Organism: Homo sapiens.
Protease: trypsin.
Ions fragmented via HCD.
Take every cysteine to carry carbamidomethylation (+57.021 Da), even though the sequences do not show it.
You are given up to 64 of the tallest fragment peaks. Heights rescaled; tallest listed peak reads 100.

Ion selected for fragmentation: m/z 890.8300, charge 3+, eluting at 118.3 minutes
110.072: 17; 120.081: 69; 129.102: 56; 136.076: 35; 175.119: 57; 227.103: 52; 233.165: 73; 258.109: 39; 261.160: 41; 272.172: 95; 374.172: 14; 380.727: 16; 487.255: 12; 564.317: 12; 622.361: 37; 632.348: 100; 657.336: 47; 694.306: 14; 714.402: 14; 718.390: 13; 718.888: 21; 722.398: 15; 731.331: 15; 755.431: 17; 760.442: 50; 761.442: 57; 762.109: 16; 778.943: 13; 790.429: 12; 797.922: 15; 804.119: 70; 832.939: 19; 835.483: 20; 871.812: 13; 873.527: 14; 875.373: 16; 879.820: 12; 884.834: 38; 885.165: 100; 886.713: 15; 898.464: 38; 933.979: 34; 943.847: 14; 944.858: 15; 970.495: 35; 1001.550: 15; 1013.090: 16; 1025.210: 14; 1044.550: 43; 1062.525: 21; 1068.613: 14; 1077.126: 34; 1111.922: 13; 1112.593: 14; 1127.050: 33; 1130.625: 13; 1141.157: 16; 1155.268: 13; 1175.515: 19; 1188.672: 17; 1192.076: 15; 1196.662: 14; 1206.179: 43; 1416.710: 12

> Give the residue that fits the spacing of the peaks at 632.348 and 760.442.
The distance between the peaks is 128.094, which fits the residue mass of lysine (K), 128.095.

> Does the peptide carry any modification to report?
No modification to report.

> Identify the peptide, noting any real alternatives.
- FLEQQNKILLAELEQLKGQGKSR, 90%

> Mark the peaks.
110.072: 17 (unassigned); 120.081: 69 (imm F); 129.102: 56 (unassigned); 136.076: 35 (unassigned); 175.119: 57 (y1); 227.103: 52 (unassigned); 233.165: 73 (a2); 258.109: 39 (internal EQ); 261.160: 41 (b2); 272.172: 95 (unassigned); 374.172: 14 (unassigned); 380.727: 16 (y7^2); 487.255: 12 (unassigned); 564.317: 12 (unassigned); 622.361: 37 (y11^2); 632.348: 100 (y6); 657.336: 47 (unassigned); 694.306: 14 (unassigned); 714.402: 14 (b12^2); 718.390: 13 (unassigned); 718.888: 21 (unassigned); 722.398: 15 (y13^2); 731.331: 15 (unassigned); 755.431: 17 (unassigned); 760.442: 50 (y7); 761.442: 57 (unassigned); 762.109: 16 (unassigned); 778.943: 13 (y14^2); 790.429: 12 (unassigned); 797.922: 15 (unassigned); 804.119: 70 (y21^3); 832.939: 19 (unassigned); 835.483: 20 (y15^2); 871.812: 13 (unassigned); 873.527: 14 (y8); 875.373: 16 (unassigned); 879.820: 12 (unassigned); 884.834: 38 (parent-H2O^3); 885.165: 100 (parent-NH3^3); 886.713: 15 (unassigned); 898.464: 38 (unassigned); 933.979: 34 (unassigned); 943.847: 14 (unassigned); 944.858: 15 (unassigned); 970.495: 35 (unassigned); 1001.550: 15 (b8); 1013.090: 16 (y18^2); 1025.210: 14 (unassigned); 1044.550: 43 (unassigned); 1062.525: 21 (unassigned); 1068.613: 14 (y19-NH3^2); 1077.126: 34 (y19^2); 1111.922: 13 (unassigned); 1112.593: 14 (unassigned); 1127.050: 33 (unassigned); 1130.625: 13 (y10); 1141.157: 16 (y20^2); 1155.268: 13 (unassigned); 1175.515: 19 (unassigned); 1188.672: 17 (unassigned); 1192.076: 15 (unassigned); 1196.662: 14 (b21-NH3^2); 1206.179: 43 (unassigned); 1416.710: 12 (unassigned)